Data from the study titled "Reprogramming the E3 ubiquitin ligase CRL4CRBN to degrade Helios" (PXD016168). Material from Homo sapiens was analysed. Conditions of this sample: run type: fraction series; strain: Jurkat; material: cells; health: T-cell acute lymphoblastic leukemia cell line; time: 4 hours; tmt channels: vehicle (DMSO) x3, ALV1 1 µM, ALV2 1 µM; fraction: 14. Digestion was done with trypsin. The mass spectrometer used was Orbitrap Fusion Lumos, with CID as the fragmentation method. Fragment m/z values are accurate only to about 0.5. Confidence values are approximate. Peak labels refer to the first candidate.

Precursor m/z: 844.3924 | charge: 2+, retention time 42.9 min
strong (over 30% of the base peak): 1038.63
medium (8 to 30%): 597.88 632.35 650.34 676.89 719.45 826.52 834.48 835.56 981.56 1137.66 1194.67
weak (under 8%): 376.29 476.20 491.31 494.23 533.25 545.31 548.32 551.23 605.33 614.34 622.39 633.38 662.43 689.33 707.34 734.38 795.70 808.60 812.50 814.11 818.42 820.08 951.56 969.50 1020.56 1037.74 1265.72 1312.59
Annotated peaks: 376.29 -> y1, 491.31 -> y2, 605.33 -> y3, 662.43 -> y4, 719.45 -> y5, 834.48 -> y6, 981.56 -> y7, 1038.63 -> y8, 1137.66 -> y9, 1194.67 -> y10, 597.88 -> y10^2+, 1265.72 -> y11, 676.89 -> y12^2+, 734.38 -> y13^2+, 494.23 -> b5, 551.23 -> b6, 650.34 -> b7, 707.34 -> b8, 969.50 -> b10, 1312.59 -> b14, 1020.56 -> y8-18, 476.20 -> b5-18, 533.25 -> b6-18, 632.35 -> b7-18, 689.33 -> b8-18, 951.56 -> b10-18, 622.39 -> a7, 826.52 -> a9
Matches:
1) GYDSAGVGFDGGNDK(tmt), 0.99
Elemental formula: C69[13C]4H107N18[15N]O27
Monoisotopic mass: 1686.7688 Da
Error: +0.8 ppm
Explained intensity: 88%
Bond coverage: 13 of 14
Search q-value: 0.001
Taxon: Homo sapiens
Measured neutral mass: 1686.770 Da